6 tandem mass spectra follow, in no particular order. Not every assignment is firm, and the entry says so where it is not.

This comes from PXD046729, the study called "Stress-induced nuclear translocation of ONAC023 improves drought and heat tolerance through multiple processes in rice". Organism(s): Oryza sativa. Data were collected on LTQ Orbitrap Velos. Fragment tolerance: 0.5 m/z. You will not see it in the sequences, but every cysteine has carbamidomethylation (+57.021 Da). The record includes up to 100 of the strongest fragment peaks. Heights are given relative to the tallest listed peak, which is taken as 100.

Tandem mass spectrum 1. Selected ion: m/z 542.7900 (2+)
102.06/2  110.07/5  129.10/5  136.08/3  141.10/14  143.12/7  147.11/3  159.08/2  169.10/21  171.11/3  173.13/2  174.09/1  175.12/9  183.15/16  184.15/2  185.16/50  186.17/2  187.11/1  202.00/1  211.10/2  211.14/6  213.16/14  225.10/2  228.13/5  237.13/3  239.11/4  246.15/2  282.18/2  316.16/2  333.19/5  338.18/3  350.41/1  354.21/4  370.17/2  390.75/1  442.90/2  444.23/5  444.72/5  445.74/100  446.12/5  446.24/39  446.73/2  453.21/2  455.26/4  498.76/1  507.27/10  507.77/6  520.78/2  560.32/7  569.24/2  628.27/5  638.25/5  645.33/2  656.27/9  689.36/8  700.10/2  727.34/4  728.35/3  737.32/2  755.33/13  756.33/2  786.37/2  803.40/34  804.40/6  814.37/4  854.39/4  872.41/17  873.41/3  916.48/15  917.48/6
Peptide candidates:
1) S[Phospho]LPFLLWK selected as M+1 - 0.99
Peak labels: 147.11 = y1, 333.19 = y2, 446.24 = y3, 803.40 = y6, 916.48 = y7, 638.25 = b5, 129.10 = y1-18, 689.36 = y5-17, 183.15 = b2-98, 507.27 = b4-18, 804.40 = y6 isotope, 917.48 = y7 isotope

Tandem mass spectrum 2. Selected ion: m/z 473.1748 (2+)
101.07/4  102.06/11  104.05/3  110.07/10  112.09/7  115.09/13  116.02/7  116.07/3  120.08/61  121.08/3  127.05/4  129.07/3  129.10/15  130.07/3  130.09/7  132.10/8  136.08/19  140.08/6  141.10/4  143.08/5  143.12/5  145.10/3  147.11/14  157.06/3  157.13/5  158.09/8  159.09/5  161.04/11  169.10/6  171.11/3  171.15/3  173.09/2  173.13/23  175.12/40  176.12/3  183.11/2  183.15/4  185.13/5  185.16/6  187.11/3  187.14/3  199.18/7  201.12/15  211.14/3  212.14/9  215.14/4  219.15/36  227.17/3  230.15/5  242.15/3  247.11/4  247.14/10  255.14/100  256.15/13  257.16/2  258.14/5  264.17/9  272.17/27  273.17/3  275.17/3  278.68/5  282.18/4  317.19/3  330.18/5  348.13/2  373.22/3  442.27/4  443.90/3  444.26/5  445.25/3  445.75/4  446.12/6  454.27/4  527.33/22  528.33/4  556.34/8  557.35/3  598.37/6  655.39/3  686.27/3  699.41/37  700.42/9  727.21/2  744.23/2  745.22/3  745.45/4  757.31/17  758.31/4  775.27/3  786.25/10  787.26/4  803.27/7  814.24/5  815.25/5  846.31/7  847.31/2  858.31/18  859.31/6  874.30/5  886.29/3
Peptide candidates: not identified

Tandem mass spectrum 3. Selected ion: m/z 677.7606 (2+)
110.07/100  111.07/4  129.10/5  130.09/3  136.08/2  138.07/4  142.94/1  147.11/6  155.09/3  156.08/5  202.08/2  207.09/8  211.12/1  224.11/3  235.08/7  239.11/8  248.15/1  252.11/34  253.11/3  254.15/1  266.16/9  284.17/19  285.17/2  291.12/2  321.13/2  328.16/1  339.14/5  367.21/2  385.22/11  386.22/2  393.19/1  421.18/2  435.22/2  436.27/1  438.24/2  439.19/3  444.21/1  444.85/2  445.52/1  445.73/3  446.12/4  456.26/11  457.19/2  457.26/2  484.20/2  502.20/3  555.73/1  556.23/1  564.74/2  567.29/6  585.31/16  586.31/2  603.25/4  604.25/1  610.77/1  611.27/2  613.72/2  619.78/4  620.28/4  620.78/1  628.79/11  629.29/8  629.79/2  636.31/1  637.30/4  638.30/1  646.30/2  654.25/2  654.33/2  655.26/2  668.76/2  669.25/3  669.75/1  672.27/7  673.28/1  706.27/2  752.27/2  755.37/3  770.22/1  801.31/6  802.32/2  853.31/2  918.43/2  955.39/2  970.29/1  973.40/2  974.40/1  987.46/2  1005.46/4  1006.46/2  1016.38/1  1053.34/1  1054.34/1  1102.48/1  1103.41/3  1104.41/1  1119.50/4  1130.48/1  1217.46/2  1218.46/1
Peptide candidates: no reliable match

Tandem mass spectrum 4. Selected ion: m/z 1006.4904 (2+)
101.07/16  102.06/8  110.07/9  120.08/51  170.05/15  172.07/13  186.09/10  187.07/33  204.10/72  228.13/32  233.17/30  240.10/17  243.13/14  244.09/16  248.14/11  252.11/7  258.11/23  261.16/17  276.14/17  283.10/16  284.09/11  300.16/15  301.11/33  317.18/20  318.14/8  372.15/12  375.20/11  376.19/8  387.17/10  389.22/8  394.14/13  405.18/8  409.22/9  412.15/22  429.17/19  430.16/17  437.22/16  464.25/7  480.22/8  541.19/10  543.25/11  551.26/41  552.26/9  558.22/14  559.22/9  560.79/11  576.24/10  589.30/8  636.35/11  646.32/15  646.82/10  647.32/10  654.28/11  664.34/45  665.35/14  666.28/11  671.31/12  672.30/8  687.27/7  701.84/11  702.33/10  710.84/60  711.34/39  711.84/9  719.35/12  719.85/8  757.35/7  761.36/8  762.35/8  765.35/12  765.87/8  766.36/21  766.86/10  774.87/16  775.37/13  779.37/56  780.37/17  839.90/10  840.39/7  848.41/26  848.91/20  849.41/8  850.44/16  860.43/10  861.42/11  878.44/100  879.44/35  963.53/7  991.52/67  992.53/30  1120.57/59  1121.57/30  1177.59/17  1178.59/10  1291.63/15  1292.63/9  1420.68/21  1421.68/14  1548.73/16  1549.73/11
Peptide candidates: unknown

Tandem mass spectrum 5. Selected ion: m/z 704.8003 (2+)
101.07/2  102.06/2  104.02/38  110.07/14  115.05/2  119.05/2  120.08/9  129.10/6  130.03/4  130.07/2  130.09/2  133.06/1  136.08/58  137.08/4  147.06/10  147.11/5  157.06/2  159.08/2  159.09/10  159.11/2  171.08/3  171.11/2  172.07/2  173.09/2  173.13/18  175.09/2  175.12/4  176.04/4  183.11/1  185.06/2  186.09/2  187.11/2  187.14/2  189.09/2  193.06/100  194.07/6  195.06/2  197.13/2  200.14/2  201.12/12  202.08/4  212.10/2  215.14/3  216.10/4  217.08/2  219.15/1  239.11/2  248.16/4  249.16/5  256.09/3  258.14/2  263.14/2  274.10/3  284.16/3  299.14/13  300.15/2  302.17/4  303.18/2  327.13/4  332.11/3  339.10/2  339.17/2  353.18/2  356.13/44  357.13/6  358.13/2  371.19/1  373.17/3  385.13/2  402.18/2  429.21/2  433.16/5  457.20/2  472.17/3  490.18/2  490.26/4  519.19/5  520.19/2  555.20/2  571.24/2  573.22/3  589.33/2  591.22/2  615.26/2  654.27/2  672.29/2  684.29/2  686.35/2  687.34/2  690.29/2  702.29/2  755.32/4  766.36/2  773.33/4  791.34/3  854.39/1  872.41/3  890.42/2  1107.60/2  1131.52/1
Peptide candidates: unidentified

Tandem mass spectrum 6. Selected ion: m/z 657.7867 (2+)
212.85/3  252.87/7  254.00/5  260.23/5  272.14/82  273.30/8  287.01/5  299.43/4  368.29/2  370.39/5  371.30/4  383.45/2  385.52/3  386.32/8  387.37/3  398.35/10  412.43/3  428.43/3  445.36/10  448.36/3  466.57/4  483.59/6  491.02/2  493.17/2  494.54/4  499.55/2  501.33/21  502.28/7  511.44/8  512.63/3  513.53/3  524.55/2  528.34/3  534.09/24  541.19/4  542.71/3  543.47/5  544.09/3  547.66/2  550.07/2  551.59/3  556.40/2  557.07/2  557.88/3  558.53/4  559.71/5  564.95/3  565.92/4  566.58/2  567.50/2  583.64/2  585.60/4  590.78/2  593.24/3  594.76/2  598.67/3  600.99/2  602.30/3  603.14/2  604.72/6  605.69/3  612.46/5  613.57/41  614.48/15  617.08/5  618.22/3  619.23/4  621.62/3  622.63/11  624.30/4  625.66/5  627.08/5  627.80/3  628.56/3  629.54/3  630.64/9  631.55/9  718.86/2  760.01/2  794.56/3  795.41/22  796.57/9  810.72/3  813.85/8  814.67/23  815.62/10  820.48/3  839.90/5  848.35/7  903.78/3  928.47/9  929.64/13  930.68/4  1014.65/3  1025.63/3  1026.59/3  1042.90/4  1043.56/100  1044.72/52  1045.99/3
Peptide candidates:
1) S[Phospho]WFVTMPNPR - 0.80
2) SWFVT[Phospho]MPNPR - 0.15
The doubt is over which residue is modified.
Peak labels for the leading candidate: 272.14 = y2, 386.32 = y3, 614.48 = y5, 814.67 = y7, 501.33 = b3, 929.64 = b7, 1043.56 = b8, 1025.63 = b8-18, 387.37 = y3 isotope, 815.62 = y7 isotope, 930.68 = b7 isotope, 1044.72 = b8 isotope